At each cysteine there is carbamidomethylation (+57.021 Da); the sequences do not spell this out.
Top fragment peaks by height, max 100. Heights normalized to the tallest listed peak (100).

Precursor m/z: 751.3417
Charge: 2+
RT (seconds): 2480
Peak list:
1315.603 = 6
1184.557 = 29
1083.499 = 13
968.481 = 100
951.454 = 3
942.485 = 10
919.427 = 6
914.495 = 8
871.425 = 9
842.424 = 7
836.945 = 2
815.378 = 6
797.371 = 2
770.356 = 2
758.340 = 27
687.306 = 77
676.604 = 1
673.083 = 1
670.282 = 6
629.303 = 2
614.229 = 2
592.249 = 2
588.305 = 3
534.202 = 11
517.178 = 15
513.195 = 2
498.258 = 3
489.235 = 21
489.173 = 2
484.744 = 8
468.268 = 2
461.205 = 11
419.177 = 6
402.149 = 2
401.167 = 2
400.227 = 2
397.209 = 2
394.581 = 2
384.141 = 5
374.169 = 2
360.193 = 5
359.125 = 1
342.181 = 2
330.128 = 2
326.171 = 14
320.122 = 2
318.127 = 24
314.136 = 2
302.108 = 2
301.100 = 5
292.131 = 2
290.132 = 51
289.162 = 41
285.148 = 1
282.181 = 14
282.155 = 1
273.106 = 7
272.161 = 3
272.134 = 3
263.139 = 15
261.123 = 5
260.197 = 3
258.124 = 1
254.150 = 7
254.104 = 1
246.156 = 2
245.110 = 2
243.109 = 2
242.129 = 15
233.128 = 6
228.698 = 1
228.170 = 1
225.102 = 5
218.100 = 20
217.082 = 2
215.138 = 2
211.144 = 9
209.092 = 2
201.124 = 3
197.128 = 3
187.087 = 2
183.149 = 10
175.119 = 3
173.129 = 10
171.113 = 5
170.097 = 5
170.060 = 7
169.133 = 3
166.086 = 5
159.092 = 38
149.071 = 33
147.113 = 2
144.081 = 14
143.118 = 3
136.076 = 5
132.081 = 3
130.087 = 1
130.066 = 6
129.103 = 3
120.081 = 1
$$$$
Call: WMTDPLAPEGDNR, very strong
Chemical formula: C64H96N18O22S
Precursor mass error: +1.4 ppm
Matched intensity: 61%
Cleavages seen: 10 of 12
Taxon: Homo sapiens
Order taken from the database: P8-E9, G10-D11
Peaks accounted for: 159.092 = imm(W) | 175.119 = y1 | 183.149 = PL-CO internal | 211.144 = PL internal | 217.082 = TD internal | 272.134 = y2-NH3 | 282.181 = PLA internal | 289.162 = y2 | 290.132 = a2 | 314.136 = TDP internal | 318.127 = b2 | 326.171 = DPL internal | 397.209 = DPLA internal | 401.167 = b3-H2O | 419.177 = b3 | 461.205 = y4 | 484.744 = y9 2+ | 513.195 = PEGDN internal | 534.202 = b4 | 670.282 = y6-NH3 | 687.306 = y6 | 758.340 = y7 | 797.371 = b7-H2O | 815.378 = b7 | 871.425 = y8 | 951.454 = y9-NH3 | 968.481 = y9 | 1083.499 = y10 | 1184.557 = y11 | 1315.603 = y12

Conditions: Taxon: Homo sapiens. Fragmentation mode: HCD.